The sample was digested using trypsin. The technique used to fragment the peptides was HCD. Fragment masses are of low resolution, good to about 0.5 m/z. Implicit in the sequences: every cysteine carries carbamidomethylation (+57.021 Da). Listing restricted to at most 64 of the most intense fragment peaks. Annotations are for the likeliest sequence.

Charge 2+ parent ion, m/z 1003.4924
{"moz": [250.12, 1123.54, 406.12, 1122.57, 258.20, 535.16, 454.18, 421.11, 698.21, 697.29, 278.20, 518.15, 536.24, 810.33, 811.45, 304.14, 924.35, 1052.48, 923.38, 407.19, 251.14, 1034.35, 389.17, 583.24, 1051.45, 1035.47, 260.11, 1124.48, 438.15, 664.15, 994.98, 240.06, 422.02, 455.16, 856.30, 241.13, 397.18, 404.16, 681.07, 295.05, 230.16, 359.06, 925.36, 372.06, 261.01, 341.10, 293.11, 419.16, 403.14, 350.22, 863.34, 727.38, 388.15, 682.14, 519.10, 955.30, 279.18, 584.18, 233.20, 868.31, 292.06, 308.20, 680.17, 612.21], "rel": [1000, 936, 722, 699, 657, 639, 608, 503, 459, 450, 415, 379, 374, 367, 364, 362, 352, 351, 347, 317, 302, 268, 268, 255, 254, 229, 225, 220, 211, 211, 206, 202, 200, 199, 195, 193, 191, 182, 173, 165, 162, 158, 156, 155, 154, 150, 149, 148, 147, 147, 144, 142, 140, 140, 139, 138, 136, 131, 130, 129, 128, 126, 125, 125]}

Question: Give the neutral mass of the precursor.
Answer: 2004.970 Da; that is (m/z − 1.00728) times 2.

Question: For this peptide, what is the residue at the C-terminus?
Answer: Lysine, K.

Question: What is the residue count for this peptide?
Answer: A total of 16 residues.

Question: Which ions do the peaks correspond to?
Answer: 260.11 -> y2 +IK; 397.18 -> y3 +H; 454.18 -> y4 +G; 583.24 -> y5 +E; 697.29 -> y6 +N; 810.33 -> y7 +L; 923.38 -> y8 +L; 1051.45 -> y9 +Q; 1122.57 -> y10 +A; 406.12 -> b3 +NYQ; 535.16 -> b4 +E; 698.21 -> b5 +Y; 955.30 -> b7 +WA; 388.15 -> b3-H2O; 389.17 -> b3-NH3; 518.15 -> b4-NH3; 680.17 -> b5-H2O; 250.12 -> a2; 856.30 -> a6; 455.16 -> y4 M+1; 519.10 -> b4-NH3 M+1; 584.18 -> y5 M+1

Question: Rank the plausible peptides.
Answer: NYQEYWAQLLNEGHIK
Match confidence: confident